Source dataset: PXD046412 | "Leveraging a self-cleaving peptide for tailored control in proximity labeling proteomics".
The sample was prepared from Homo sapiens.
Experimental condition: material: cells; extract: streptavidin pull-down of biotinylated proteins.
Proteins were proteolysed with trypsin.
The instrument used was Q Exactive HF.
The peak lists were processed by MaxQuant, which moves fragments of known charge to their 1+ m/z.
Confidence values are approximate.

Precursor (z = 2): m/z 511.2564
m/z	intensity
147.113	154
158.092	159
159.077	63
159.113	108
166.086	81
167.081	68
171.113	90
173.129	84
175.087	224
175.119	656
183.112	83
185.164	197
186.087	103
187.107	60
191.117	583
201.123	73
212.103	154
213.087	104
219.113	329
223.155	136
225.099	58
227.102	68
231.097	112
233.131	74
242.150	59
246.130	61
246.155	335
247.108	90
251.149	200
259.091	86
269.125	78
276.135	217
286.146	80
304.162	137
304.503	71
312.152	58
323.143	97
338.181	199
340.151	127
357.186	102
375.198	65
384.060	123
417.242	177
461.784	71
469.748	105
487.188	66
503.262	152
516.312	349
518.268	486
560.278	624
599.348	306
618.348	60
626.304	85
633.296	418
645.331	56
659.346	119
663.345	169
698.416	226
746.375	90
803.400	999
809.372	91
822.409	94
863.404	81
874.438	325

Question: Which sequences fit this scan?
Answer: FAGLDTNQR [confident]

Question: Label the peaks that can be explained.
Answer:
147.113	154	?
158.092	159	y1-NH3
159.077	63	?
159.113	108	?
166.086	81	?
167.081	68	?
171.113	90	?
173.129	84	?
175.087	224	?
175.119	656	y1
183.112	83	?
185.164	197	?
186.087	103	?
187.107	60	?
191.117	583	a2
201.123	73	?
212.103	154	?
213.087	104	?
219.113	329	b2
223.155	136	?
225.099	58	?
227.102	68	?
231.097	112	?
233.131	74	?
242.150	59	int(AGL)
246.130	61	?
246.155	335	?
247.108	90	?
251.149	200	?
259.091	86	?
269.125	78	?
276.135	217	b3
286.146	80	?
304.162	137	?
304.503	71	?
312.152	58	?
323.143	97	?
338.181	199	?
340.151	127	?
357.186	102	?
375.198	65	?
384.060	123	?
417.242	177	?
461.784	71	?
469.748	105	?
487.188	66	?
503.262	152	?
516.312	349	?
518.268	486	y4
560.278	624	?
599.348	306	?
618.348	60	?
626.304	85	?
633.296	418	y5
645.331	56	?
659.346	119	?
663.345	169	?
698.416	226	?
746.375	90	y6
803.400	999	y7
809.372	91	?
822.409	94	?
863.404	81	?
874.438	325	y8

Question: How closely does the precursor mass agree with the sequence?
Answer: The calculated m/z equals 511.2567; accordingly, the error equals -0.6 ppm.